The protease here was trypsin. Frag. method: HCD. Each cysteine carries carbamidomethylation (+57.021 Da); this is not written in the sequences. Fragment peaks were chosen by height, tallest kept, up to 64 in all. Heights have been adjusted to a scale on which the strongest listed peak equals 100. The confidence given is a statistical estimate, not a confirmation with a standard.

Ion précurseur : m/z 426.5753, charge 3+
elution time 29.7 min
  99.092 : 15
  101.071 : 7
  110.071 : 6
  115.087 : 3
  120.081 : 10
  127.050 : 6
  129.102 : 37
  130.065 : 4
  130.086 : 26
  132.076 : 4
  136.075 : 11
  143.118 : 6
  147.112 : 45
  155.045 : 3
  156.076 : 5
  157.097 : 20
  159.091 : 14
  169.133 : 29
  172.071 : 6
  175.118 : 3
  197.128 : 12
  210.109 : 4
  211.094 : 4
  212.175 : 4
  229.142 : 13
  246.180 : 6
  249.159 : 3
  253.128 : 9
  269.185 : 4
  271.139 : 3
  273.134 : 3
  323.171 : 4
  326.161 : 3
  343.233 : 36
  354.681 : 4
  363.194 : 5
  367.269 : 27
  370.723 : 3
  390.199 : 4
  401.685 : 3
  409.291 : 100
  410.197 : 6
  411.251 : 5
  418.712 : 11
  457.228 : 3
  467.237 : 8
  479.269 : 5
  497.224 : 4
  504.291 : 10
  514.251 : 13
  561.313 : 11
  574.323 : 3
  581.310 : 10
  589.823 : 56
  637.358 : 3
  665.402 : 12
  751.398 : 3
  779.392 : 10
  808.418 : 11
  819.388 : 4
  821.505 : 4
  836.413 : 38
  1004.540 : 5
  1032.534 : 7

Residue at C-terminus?
K, that is, lysine.

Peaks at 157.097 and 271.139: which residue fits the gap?
The gap equals 114.042 and corresponds to asparagine (N), which has a residue mass of 114.043.

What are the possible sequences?
VGNWRPPQPVK - 0.99

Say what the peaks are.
{"101.071": "imm Q", "129.102": "a2", "130.086": "y1-17", "147.112": "y1", "157.097": "b2", "159.091": "imm W", "169.133": "internal PV-28", "172.071": "internal GN", "197.128": "internal PV", "246.180": "y2", "253.128": "b3-18", "271.139": "b3", "323.171": "internal PPQ", "343.233": "y3", "411.251": "y7(2+)", "457.228": "internal NWR", "479.269": "internal RPPQ", "504.291": "y8(2+)", "514.251": "internal GNWR", "561.313": "y9(2+)", "581.310": "y10-17(2+)", "589.823": "y10(2+)", "665.402": "y6", "821.505": "y7", "1004.540": "a9", "1032.534": "b9"}

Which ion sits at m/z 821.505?
The signal at m/z 821.505 is annotated y7: the last 7 residues (RPPQPVK), charge 1+.

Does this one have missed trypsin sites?
No, none.

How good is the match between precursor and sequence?
The calculated m/z equals 426.5753; accordingly, the error equals 0.0 ppm.

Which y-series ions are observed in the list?
y1, y2, y3, y6, y7, y8, y9 and y10.